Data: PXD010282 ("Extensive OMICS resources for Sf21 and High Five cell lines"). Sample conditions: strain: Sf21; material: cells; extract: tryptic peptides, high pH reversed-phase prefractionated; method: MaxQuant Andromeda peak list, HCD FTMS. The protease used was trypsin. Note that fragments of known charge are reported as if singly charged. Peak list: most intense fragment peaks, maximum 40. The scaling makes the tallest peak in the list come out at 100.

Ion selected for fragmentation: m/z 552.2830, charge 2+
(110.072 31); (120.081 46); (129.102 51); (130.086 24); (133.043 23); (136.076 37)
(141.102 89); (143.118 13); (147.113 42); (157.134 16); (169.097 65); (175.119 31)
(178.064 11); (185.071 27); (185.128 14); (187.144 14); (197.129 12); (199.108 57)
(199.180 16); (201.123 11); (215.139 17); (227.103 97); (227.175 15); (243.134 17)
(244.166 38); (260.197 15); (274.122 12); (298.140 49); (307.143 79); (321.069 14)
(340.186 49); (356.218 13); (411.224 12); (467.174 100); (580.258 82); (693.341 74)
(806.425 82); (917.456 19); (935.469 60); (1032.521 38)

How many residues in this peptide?
Residue count: 9.

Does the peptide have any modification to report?
Yes, it has carbamidomethylation on C7 and carbamidomethylation on C8.

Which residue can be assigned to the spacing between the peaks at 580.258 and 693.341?
The interval measures 113.083 and matches leucine or isoleucine (L/I), residue mass 113.084.

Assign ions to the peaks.
129.102 is y1-H2O, 130.086 is y1-NH3, 133.043 is immonium C(cam), 141.102 is a2, 147.113 is y1, 169.097 is b2, 199.108 is PE-CO internal, 199.180 is LL-CO internal, 215.139 is EL-CO internal, 227.103 is PE internal, 227.175 is LL internal, 243.134 is EL internal, 274.122 is LC(+57.02) internal, 298.140 is b3, 307.143 is y2, 321.069 is C(+57.02)C(+57.02) internal, 340.186 is PEL internal, 356.218 is ELL internal, 411.224 is b4, 467.174 is y3, 580.258 is y4, 693.341 is y5, 806.425 is y6, 917.456 is y7-H2O, 935.469 is y7, 1032.521 is y8

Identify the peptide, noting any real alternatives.
APELLLC(+57.02)C(+57.02)K - firm

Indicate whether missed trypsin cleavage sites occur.
None present.

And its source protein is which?
cyclin-dependent kinase (LOC118266682, A0A9R0EIF3, Spodoptera frugiperda), residues 737 to 745; the same sequence is also encoded elsewhere (other genes: 2).